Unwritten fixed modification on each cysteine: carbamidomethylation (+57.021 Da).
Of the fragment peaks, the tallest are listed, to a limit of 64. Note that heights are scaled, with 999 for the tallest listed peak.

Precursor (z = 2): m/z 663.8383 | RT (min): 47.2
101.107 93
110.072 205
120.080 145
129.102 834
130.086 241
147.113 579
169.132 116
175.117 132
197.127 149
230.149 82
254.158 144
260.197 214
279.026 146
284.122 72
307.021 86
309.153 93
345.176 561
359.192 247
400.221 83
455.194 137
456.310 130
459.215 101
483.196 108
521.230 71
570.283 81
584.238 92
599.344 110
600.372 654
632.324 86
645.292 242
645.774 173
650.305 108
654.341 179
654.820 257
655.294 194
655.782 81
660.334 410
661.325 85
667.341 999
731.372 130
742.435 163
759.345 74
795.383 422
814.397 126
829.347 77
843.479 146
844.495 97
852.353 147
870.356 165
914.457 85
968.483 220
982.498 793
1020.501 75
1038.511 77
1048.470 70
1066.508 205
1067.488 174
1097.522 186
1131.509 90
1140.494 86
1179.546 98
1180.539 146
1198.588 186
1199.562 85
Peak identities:
- y1 +K, 147.113
- y3 +PD, 359.192
- y5 +PN, 570.283
- y6 +P, 667.341
- y9 +PAF, 982.498
- y10 +D, 1097.522
- b2 +KT, 230.149
- b3 +D, 345.176
- b6 +PAF, 660.334
- b9 +PPN, 968.483
- y1-H2O, 129.102
- y1-NH3, 130.086
- a1, 101.107
- DPA internal, 284.122
- PPN internal, 309.153
- immonium F, 120.080
Matches:
1. KTDPAFPPNPDK, probability 0.99
Modifications: none | Error: +0.4 ppm | Cleavages seen: 6 of 11

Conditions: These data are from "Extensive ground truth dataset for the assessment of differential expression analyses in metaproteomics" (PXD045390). The peptides result from digestion with trypsin. Note that the data were acquired on Orbitrap Exploris 480 with HCD fragmentation.